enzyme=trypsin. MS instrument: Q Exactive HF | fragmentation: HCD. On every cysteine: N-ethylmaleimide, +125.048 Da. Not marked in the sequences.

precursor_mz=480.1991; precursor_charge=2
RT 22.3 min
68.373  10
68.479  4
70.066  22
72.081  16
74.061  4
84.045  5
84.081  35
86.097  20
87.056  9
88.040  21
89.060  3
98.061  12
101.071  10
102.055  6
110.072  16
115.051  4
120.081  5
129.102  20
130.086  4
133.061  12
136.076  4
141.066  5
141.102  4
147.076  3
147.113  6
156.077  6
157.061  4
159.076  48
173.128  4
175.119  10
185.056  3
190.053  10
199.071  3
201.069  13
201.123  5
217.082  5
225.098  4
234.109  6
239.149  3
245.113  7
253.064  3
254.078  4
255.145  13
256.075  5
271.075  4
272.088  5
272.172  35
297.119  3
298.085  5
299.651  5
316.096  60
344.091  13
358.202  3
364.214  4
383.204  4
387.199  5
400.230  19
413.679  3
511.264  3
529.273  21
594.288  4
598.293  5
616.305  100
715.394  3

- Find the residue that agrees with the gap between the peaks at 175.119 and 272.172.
  A difference of 97.053 is observed; it matches proline (P), residue mass 97.053.

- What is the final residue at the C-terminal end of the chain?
  R = arginine.

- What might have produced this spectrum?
  DCSEQPR
Est. probability: 95%

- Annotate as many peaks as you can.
  imm. P 70.07, imm. E-H2O 84.05, a1+ 88.04, imm. Q 101.07, imm. E 102.06, y1+ 175.12, int SE-H2O 199.07, int SE 217.08, y2-NH3+ 255.15, y2+ 272.17, y5-H2O++ 299.65, a2+ 316.10, b2+ 344.09, y3-NH3+ 383.20, y3+ 400.23, y6-H2O++ 413.68, y4-H2O+ 511.26, y4+ 529.27, y5-H2O+ 598.29, y5+ 616.31

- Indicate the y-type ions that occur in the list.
  y1, y2, y3, y4 and y5.